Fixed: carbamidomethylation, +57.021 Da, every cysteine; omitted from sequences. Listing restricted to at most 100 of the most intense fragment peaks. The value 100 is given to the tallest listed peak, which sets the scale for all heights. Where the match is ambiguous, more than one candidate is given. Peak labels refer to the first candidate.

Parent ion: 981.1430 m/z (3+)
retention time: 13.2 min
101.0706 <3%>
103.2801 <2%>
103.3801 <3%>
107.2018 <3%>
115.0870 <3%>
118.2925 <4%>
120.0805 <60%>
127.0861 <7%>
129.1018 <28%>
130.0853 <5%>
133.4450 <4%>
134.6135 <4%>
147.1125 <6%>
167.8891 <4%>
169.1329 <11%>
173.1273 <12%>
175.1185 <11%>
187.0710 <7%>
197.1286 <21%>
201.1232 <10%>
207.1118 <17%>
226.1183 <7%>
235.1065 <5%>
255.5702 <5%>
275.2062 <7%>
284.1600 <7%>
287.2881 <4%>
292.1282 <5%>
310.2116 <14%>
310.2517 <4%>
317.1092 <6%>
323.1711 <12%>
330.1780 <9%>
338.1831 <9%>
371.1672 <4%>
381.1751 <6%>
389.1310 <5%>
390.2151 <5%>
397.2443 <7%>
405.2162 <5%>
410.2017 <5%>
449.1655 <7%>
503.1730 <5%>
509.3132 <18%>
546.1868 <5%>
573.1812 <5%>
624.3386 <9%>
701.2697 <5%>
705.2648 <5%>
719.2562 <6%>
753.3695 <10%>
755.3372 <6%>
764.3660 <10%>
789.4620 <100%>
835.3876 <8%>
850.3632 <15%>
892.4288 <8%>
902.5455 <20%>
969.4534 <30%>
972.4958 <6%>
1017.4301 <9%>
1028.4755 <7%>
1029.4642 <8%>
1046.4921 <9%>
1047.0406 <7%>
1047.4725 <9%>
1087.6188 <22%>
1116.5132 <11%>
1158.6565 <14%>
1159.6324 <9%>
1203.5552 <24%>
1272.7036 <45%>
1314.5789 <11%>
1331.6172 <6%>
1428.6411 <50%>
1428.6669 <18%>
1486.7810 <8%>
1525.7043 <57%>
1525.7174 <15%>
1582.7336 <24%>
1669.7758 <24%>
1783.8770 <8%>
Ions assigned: y1 +K = 147.1125, y2 +K = 275.2062, y4 +SF = 509.3132, y5 +D = 624.3386, y6 +E = 753.3695, y8 +SE = 969.4534, y9 +F = 1116.5132, y10 +S = 1203.5552, y11 +Q = 1331.6172, y12 +P = 1428.6669, y13 +P = 1525.7174, y14 +G = 1582.7336, y15 +S = 1669.7758, y15^2 = 835.3876, b2 +LS = 201.1232, b4 +FG = 405.2162, b8 = 850.3632, b10 +PV = 1046.4921, y1-18 = 129.1018, y1-17 = 130.0853, y11-17 = 1314.5789, b3-18 = 330.1780, b10-18 = 1028.4755, b10-17 = 1029.4642, a2 = 173.1273, internal-SPV = 284.1600, internal-SFG = 292.1282, internal-PVI = 310.2116, internal-DNS = 317.1092, internal-PPQ = 323.1711, internal-SPVI = 397.2443, internal-PPQS = 410.2017, internal-FGED = 449.1655, imm Q = 101.0706, imm F = 120.0805
Hits:
* LSFGEDNSPVILSGPPQSFSEEDSFKK: 0.99
PTMs: none; Chemical formula: C131H197N31O46; Precursor error: +1.5 ppm; Bond coverage: 17 of 26; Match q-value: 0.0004; Measured neutral mass: 2940.407 Da

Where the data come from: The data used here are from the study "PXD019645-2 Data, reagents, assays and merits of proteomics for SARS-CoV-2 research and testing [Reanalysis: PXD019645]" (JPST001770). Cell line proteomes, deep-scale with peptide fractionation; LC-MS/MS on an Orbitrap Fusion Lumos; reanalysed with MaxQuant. The digestion used trypsin. Source instrument: Orbitrap Fusion Lumos.